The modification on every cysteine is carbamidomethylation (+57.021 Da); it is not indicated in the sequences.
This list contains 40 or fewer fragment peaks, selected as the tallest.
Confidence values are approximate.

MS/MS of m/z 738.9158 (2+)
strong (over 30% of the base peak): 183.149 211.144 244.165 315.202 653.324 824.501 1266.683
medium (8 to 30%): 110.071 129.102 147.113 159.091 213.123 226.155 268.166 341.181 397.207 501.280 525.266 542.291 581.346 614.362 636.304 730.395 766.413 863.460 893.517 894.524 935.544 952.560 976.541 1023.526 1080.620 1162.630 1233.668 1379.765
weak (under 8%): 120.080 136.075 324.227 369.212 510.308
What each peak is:
  147.113 y1
  244.165 y2
  315.202 y3
  501.280 y4
  614.362 y5
  824.501 y7
  952.560 y8
  1080.620 y9
  1266.683 y11
  1379.765 y12
  211.144 b2
  268.166 b3
  397.207 b4
  525.266 b5
  653.324 b6
  863.460 b8
  976.541 b9
  1162.630 b10
  1233.668 b11
  129.102 y1-H2O
  226.155 y2-H2O
  636.304 b6-NH3
  183.149 a2
  369.212 a4
  730.395 parent-NH3²⁺
  324.227 int(PIL)
  510.308 int(PILW)
  581.346 int(PILWA)
  159.091 W immonium
Peptide call: PLGEQQPILWAPK
Certainty: 99%
Formula: C70H109N17O18 | Theoretical neutral mass: 1475.8136 Da | Intensity explained: 86% | Bonds covered: 11 of 12 | Observed mass: 1475.817 Da | Peptide ends: one end was not made by the enzyme | Order not shown by the fragments: P7-I8

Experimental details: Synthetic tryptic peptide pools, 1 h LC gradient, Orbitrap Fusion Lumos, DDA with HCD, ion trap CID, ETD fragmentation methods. Sample conditions: run type: standard; material: synthetic tryptic peptide pool. The method of fragmentation was HCD. No biological sample was used; the peptides were synthesised.